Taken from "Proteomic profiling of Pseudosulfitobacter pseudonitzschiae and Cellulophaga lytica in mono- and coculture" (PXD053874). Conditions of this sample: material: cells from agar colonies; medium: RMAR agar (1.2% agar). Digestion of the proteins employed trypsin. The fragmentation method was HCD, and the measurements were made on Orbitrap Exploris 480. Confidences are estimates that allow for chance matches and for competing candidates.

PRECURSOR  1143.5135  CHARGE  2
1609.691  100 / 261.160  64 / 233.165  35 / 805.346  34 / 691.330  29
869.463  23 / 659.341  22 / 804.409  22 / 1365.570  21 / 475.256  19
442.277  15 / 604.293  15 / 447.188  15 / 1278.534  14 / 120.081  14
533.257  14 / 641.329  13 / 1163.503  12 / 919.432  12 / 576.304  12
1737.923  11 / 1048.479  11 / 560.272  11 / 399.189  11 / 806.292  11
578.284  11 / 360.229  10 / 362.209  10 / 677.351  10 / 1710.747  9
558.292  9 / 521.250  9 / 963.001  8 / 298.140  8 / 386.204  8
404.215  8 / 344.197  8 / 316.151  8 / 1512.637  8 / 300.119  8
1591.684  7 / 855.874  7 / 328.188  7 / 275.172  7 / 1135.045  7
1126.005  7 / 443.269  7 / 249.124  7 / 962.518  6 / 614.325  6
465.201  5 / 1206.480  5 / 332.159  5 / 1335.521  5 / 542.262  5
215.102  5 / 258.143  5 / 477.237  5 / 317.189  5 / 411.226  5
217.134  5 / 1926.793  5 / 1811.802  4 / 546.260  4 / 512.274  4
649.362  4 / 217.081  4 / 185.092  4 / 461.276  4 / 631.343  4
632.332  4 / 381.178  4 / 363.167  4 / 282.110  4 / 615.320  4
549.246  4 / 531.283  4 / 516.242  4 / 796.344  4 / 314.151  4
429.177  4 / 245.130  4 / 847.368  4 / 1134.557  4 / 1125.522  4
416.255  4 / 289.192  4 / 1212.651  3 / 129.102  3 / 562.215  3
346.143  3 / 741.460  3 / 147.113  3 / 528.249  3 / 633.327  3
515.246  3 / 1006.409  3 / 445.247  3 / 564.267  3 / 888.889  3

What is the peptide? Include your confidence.
FLVDTTPFSDDEDLSAEEQK
Chance of being right: 90%

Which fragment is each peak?
147.113 -> y1, 275.172 -> y2, 404.215 -> y3, 533.257 -> y4, 604.293 -> y5, 691.330 -> y6, 804.409 -> y7, 919.432 -> y8, 1048.479 -> y9, 1163.503 -> y10, 1278.534 -> y11, 1365.570 -> y12, 1512.637 -> y13, 1609.691 -> y14, 805.346 -> y14 2+, 1710.747 -> y15, 855.874 -> y15 2+, 1811.802 -> y16, 1926.793 -> y17, 261.160 -> b2, 360.229 -> b3, 475.256 -> b4, 576.304 -> b5, 677.351 -> b6, 129.102 -> y1-H2O, 258.143 -> y2-NH3, 386.204 -> y3-H2O, 515.246 -> y4-H2O, 1591.684 -> y14-H2O, 796.344 -> y14-H2O 2+, 847.368 -> y15-NH3 2+, 558.292 -> b5-H2O, 659.341 -> b6-H2O, 233.165 -> a2, 215.102 -> int(VD), 217.081 -> int(DT), 217.134 -> int(PF-CO), 245.130 -> int(PF), 298.140 -> int(VDT-H2O), 314.151 -> int(PFS-H2O), 316.151 -> int(VDT), 328.188 -> int(LVD), 332.159 -> int(PFS), 447.188 -> int(PFSD), 562.215 -> int(PFSDD), 120.081 -> imm(F)

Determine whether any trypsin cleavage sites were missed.
Missed cleavages: none.

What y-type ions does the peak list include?
y1, y2, y3, y4, y5, y6, y7, y8, y9, y10, y11, y12, y13, y14, y15, y16 and y17.